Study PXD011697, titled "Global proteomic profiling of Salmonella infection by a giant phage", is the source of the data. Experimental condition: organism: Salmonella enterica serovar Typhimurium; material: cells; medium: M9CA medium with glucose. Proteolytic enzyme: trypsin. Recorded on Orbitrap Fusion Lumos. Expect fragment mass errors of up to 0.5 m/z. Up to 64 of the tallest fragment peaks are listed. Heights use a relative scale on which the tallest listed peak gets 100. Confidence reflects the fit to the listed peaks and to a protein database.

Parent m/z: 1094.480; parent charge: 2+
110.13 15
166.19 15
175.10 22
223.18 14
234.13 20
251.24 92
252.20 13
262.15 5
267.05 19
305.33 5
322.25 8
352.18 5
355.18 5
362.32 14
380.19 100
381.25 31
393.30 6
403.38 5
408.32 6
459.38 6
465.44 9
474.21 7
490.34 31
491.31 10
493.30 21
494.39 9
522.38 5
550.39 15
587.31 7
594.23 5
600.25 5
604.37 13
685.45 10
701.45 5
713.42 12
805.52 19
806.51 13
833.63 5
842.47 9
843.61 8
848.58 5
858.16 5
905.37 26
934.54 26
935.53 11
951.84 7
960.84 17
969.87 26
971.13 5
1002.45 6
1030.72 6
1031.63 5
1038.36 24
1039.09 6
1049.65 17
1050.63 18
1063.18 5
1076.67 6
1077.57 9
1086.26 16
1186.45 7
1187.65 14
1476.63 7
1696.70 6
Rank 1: LHELGYEC(+57.02)HDESNNPAFR
Certainty: 0.99
Lower-ranked matches: none found
Modifications: carbamidomethylation on C8
Formula: C93H134N28O32S
Monoisotopic mass: 2186.9440 Da
Backbone bonds with an ion: 16 of 17
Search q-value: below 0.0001
Neutral mass: 2186.945 Da
Order not fixed by the main ion series: S12-N13
Matched peaks:
- immonium H, 110.13
- y1, 175.10
- a2, 223.18
- b2, 251.24
- y2-NH3, 305.33
- y2, 322.25
- a3, 352.18
- b3-H2O, 362.32
- b3, 380.19
- b3 isotope, 381.25
- y3, 393.30
- a4, 465.44
- y4, 490.34
- y4 isotope, 491.31
- b4, 493.30
- b4 isotope, 494.39
- a5, 522.38
- b5, 550.39
- y5-NH3, 587.31
- y5, 604.37
- a6, 685.45
- y6-NH3, 701.45
- b6, 713.42
- y7, 805.52
- b7, 842.47
- y14++, 848.58
- y15++, 905.37
- y8, 934.54
- y8 isotope, 935.53
- y16++, 969.87
- b8, 1002.45
- y17++, 1038.36
- y9, 1049.65